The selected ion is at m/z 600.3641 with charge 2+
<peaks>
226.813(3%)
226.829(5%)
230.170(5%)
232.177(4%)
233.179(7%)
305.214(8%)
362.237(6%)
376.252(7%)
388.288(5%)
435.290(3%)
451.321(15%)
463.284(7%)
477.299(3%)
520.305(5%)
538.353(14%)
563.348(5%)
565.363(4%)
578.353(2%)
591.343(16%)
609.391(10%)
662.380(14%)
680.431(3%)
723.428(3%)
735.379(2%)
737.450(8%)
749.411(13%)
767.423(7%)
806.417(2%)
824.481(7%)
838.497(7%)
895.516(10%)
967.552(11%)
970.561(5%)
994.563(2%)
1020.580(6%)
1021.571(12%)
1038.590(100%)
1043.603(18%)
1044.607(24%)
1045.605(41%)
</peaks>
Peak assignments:
451.321 → y1 +K(tmtpro)
538.353 → y2 +S
609.391 → y3 +A
680.431 → y4 +A
737.450 → y5 +G
838.497 → y6 +T
362.237 → b1 +(tmtpro)-G
463.284 → b2 +T
520.305 → b3 +G
591.343 → b4 +A
662.380 → b5 +A
749.411 → b6 +S
435.290 → a2
563.348 → a4
305.214 → tag ion
Hits:
- (tmtpro)-GTGAASK(tmtpro) | 0.99
Mods: a TMTpro tag on the N-terminus and a TMTpro tag on K7 | Elemental formula: C39[13C]14H92N10[15N]4O16 | Intensity explained: 31% | Backbone bonds with an ion: 6 of 6 | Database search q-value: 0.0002 | From protein: Putative Zn-dependent protease (tldD, Q6MPA1) | Location: 88-94 | Taxon: Bdellovibrio bacteriovorus | Neutral mass: 1198.714 Da

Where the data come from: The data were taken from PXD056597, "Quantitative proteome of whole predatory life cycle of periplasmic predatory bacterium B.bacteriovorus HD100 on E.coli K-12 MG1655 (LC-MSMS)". The sample under study is from Bdellovibrio bacteriovorus HD100. Conditions of this sample: strain: HD100 and K-12 MG1655; material: cell pellet; genotype: wild type; medium: Ca/HEPES buffer. Protease: trypsin. Spectra were acquired on Orbitrap Fusion Lumos.